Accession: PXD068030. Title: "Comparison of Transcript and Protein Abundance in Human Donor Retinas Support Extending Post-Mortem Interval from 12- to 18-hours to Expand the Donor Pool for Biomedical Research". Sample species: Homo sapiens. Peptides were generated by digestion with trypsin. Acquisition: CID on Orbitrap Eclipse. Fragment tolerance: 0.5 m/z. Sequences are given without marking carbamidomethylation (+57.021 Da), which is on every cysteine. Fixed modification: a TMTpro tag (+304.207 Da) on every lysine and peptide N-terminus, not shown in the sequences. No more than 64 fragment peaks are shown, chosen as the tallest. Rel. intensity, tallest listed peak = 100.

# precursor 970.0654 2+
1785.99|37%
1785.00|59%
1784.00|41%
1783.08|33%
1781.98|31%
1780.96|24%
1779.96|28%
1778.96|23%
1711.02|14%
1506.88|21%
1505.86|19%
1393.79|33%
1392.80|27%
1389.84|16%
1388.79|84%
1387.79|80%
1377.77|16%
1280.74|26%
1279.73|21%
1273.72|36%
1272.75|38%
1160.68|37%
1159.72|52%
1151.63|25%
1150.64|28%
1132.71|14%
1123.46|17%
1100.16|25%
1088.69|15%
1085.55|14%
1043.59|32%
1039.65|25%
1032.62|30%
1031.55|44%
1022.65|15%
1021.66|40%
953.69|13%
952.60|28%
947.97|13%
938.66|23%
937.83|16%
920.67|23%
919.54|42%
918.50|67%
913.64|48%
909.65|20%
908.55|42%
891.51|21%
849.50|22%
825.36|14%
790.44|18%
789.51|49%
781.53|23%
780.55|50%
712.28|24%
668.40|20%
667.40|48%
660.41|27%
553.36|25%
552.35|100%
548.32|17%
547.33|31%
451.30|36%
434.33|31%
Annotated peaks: 451.30 y1 +K, 552.35 y2 +T, 667.40 y3 +N[Deamidated], 780.55 y4 +L, 908.55 y5 +Q, 1021.66 y6 +L, 1150.64 y7 +E, 1279.73 y8 +E, 1392.80 y9 +L, 1505.86 y10 +I, 434.33 b1 +E, 547.33 b2 +I, 660.41 b3 +L, 789.51 b4 +E, 918.50 b5 +E, 1031.55 b6 +L, 1159.72 b7 +Q, 1272.75 b8 +L, 1387.79 b9 +N[Deamidated], 891.51 y5-NH3, 1132.71 y7-H2O, 553.36 y2 M+1, 668.40 y3 M+1, 781.53 y4 M+1, 790.44 b4 M+1, 909.65 y5 M+1, 919.54 b5 M+1, 1022.65 y6 M+1, 1032.62 b6 M+1, 1151.63 y7 M+1, 1160.68 b7 M+1, 1273.72 b8 M+1, 1388.79 b9 M+1, 1506.88 y10 M+1
Leading candidate: EILEELQLN[Deamidated]TK
Confidence: confident, 99%
Elemental formula: C74[13C]14H149N15[15N]4O28 | Calculated monoisotopic mass: 1938.1171 Da | Error: -0.4 ppm | Explained intensity: 63% | Backbone bonds with an ion: 10 of 10 | Protein match: Recoverin (RCVRN, P35243) | Protein positions: 12-22 | Organism: Homo sapiens | Residues the ladder does not order: none